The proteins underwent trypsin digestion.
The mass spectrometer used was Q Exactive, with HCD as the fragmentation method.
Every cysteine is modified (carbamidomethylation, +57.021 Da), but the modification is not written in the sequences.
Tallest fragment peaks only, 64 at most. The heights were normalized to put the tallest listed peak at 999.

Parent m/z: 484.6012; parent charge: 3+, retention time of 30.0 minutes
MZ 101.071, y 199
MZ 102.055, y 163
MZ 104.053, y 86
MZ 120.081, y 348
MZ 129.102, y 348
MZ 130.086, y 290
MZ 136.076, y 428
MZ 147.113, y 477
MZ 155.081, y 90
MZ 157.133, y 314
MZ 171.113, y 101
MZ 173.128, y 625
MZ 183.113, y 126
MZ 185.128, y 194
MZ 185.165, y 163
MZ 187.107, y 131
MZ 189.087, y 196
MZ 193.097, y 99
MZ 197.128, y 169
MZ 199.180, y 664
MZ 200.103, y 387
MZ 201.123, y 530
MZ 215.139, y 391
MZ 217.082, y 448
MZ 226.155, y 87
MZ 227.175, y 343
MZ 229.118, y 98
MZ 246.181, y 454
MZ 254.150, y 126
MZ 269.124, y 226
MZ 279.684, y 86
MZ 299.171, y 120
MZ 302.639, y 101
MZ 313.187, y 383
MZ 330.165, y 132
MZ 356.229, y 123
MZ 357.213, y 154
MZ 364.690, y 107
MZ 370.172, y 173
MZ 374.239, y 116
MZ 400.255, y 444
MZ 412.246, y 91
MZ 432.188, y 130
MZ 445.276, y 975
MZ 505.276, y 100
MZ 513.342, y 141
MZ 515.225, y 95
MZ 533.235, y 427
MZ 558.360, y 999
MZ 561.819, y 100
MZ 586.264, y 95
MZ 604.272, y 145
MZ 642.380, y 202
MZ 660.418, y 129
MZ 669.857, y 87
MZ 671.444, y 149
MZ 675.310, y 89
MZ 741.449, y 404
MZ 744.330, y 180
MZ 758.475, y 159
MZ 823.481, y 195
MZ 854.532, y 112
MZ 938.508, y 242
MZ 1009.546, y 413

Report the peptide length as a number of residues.
Residues: 12.

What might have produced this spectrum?
LSEIADYFRPLK
Certainty: 99%

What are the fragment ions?
Imm-E 102.055
Imm-F 120.081
y1-H2O 129.102
y1-NH3 130.086
Imm-Y 136.076
y1 147.113
a2 173.128
b2-H2O 183.113
b2 201.123
b3 330.165
y6 2+ 412.246
y8 2+ 505.276
y9 2+ 561.819
y5 660.418
y11 2+ 669.857
y6 823.481
y7 938.508
y8 1009.546

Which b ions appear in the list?
b2 and b3.

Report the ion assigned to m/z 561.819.
m/z 561.819 is labelled y9 2+, which refers to the last 9 residues (IADYFRPLK), charge 2+.